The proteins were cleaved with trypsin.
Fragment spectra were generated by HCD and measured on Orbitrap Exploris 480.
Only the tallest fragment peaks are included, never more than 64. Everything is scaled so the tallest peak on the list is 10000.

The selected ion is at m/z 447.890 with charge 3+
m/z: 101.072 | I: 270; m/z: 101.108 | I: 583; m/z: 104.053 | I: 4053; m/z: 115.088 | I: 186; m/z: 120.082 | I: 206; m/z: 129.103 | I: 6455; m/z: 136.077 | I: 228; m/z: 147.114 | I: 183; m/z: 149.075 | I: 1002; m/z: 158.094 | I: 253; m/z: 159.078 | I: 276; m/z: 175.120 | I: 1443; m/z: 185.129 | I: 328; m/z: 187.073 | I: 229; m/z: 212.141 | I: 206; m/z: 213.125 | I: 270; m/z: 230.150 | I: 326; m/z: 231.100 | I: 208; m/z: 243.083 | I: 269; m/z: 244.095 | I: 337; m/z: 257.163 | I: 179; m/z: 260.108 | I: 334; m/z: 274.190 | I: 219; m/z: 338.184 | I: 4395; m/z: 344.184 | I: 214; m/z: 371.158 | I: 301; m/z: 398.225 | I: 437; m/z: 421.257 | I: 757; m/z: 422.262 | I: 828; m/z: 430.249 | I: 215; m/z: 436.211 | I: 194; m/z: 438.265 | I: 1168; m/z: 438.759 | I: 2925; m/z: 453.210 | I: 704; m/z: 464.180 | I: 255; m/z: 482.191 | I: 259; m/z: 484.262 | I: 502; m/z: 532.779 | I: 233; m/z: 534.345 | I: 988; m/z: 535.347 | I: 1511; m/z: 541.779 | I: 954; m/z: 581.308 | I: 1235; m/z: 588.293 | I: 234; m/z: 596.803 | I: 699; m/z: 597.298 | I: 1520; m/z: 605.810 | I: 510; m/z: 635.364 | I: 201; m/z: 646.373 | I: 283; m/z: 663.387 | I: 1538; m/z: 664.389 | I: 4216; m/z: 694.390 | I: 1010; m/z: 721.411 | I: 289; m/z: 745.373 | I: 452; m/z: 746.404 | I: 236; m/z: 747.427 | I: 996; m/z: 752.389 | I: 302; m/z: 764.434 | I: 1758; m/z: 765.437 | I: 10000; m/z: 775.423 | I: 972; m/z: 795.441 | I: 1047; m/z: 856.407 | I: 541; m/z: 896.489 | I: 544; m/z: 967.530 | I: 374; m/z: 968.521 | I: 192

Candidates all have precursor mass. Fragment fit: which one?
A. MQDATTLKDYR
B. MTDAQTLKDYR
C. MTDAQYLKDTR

A (MQDATTLKDYR).

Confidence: secure, 99%
Assigned peaks: Q immonium (101.07), K immonium (101.11), M immonium (104.05), Y immonium (136.08), y1-NH3 (158.09), y1 (175.12), b2-NH3 (243.08), b2 (260.11), y2 (338.18), y6^2+ (398.23), y3 (453.21), y8^2+ (484.26), y9-H2O^2+ (532.78), y9^2+ (541.78), y4 (581.31), y10-H2O^2+ (596.80), y10-NH3^2+ (597.30), y10^2+ (605.81), y5 (694.39), y6 (795.44), y7 (896.49), y8 (967.53)
Probably co-isolated: KTELFVR (2+), giving b2 (230.15), y2 (274.19), y3 (421.26), y4 (534.35), y5 (663.39), y6 (764.43)